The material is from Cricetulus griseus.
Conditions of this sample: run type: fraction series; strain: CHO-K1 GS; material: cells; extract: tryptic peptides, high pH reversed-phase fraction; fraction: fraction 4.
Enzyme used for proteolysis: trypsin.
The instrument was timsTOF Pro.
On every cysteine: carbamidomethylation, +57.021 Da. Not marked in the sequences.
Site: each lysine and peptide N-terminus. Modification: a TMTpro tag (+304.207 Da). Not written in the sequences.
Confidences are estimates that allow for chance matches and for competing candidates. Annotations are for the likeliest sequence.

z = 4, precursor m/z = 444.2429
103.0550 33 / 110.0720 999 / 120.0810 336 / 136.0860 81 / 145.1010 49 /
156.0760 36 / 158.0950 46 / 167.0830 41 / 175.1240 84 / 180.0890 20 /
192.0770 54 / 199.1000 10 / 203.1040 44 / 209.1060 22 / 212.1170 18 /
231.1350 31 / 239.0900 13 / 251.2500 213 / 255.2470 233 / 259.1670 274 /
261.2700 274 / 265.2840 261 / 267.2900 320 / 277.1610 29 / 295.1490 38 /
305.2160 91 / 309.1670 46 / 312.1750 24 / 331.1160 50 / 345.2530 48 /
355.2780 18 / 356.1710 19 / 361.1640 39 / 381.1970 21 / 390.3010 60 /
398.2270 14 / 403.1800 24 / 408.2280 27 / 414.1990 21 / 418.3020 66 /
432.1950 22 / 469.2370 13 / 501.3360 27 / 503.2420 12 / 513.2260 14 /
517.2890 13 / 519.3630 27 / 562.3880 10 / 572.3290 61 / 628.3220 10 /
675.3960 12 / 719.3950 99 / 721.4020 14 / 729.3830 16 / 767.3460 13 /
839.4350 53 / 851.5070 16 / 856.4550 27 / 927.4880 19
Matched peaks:
* 110.0720 = H immonium
* 120.0810 = F immonium
* 158.0950 = y1-NH3
* 295.1490 = y2-NH3
* 305.2160 = whole tag
* 312.1750 = y2
* 356.1710 = int. AHF
* 390.3010 = a1
* 408.2280 = y3-NH3
* 418.3020 = b1
* 501.3360 = b2-H2O
* 503.2420 = int. AHFF
* 562.3880 = a3
* 572.3290 = y4
* 628.3220 = y10(2+)
* 719.3950 = y5
* 839.4350 = y6-NH3
* 856.4550 = y6
* 927.4880 = y7
Suggested sequence: LTAEQAHFFLHR (prob. 90%)
Modifications: only the fixed ones
Calculated monoisotopic mass: 1772.9647 Da
Explained intensity: 44%
Bond coverage: 7 of 11
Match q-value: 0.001
Observed mass: 1772.942 Da
Order not fixed by the main ion series: A3-Q5, F9-L10, H11-R12